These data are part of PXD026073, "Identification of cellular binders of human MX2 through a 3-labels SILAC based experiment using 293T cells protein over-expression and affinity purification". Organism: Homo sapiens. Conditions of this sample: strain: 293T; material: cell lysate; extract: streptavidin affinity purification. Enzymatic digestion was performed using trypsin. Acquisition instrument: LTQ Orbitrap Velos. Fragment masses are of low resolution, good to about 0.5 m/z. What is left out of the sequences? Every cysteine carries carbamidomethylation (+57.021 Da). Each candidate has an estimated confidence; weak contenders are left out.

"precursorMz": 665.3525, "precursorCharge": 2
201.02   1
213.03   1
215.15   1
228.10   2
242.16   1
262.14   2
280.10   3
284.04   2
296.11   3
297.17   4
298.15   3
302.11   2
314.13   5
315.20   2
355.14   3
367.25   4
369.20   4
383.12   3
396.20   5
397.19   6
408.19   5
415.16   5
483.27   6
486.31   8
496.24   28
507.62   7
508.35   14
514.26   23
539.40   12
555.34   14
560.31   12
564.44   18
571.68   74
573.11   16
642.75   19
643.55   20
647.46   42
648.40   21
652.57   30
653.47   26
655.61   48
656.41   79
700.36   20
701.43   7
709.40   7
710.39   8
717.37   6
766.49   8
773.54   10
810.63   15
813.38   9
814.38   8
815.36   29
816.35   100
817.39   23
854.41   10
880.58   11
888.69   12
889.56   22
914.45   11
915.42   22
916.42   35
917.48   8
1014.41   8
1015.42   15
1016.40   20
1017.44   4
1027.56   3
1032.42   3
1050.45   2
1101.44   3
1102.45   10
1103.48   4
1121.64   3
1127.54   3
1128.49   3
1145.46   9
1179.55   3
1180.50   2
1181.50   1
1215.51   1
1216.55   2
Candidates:
1. LAETVFNFQEK[Label:2H(4)], probability 0.99
PTMs: a SILAC label on K11; Formula: C61H88[2H]4N14O19; Precursor mass error: -0.7 ppm; Share of listed intensity explained: 35%; Bond coverage: 9 of 10; Protein match: Cytoplasmic dynein 1 heavy chain 1 (DYNC1H1, Q14204); Position in protein: 836-846; Protein's organism: Homo sapiens; Measured neutral mass: 1328.690 Da; Order taken from the database: F6-N7
Fragment ions: [(262.14, "y2-H2O"), (280.10, "y2"), (296.11, "b3-H2O"), (314.13, "b3"), (397.19, "b4-H2O"), (408.19, "y3"), (415.16, "b4"), (486.31, "a5"), (496.24, "b5-H2O"), (514.26, "b5"), (555.34, "y4"), (656.41, "precursor-H2O++"), (816.35, "y6"), (817.39, "y6 isotope"), (915.42, "y7"), (1016.40, "y8"), (1017.44, "y8 isotope"), (1032.42, "b9-H2O"), (1050.45, "b9"), (1127.54, "y9-H2O"), (1145.46, "y9"), (1179.55, "b10"), (1180.50, "b10 isotope"), (1216.55, "y10")]